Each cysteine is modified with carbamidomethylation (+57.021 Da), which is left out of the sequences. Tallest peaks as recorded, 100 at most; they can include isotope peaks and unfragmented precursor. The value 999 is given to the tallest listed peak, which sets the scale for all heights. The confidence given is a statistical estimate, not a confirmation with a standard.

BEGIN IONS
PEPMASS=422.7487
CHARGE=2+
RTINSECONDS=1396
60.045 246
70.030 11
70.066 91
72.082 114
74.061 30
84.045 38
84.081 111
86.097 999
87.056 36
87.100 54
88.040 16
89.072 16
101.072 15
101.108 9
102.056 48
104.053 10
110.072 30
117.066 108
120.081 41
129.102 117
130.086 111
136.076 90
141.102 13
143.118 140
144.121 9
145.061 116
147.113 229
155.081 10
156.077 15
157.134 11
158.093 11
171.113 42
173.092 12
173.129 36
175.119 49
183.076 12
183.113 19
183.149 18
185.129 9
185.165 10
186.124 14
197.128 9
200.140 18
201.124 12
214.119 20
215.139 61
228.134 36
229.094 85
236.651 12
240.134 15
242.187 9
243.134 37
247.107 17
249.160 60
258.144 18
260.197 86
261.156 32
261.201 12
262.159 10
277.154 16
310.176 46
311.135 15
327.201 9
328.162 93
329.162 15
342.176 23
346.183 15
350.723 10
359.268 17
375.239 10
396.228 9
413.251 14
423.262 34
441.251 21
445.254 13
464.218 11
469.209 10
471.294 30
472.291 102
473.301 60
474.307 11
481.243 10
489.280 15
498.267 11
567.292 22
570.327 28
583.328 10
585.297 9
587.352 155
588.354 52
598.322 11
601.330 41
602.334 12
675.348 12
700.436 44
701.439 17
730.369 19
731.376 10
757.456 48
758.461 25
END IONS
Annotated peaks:
- y1, 147.113
- y2, 260.197
- y3, 359.268
- y5, 587.352
- y6, 700.436
- y6++, 350.723
- y7, 757.456
- b2, 145.061
- b3, 258.144
- b6, 585.297
- y1-H2O, 129.102
- y1-NH3, 130.086
- y2-H2O, 242.187
- y5-NH3, 570.327
- b3-H2O, 240.134
- b5-NH3, 469.209
- b6-H2O, 567.292
- a1, 60.045
- a2, 117.066
- internal GL-CO, 143.118
- internal GL, 171.113
- internal NV-CO, 186.124
- internal LN-CO, 200.140
- internal NV, 214.119
- internal LN, 228.134
- internal NN, 229.094
- internal NVL, 327.201
- internal NNV, 328.162
- internal LNN, 342.176
- imm. V, 72.082
- imm. K-NH3, 84.081
- imm. L/I, 86.097
- imm. N, 87.056
- imm. K, 101.108
- imm. L/I iso1, 87.100
- internal GL-CO iso1, 144.121
- y2 iso1, 261.201
- internal NNV iso1, 329.162
- y5 iso1, 588.354
- y6 iso1, 701.439
- y7 iso1, 758.461
Top hit: SGLNNVLK
Confidence: 0.99
Elemental formula: C36H65N11O12
Precursor error: +1.7 ppm
Bonds covered: 6 of 7
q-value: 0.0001
Neutral mass: 843.483 Da

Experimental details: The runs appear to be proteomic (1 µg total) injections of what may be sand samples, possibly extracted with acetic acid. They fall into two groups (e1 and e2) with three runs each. The protein sample was treated with trypsin for digestion. Spectra were acquired by HCD fragmentation.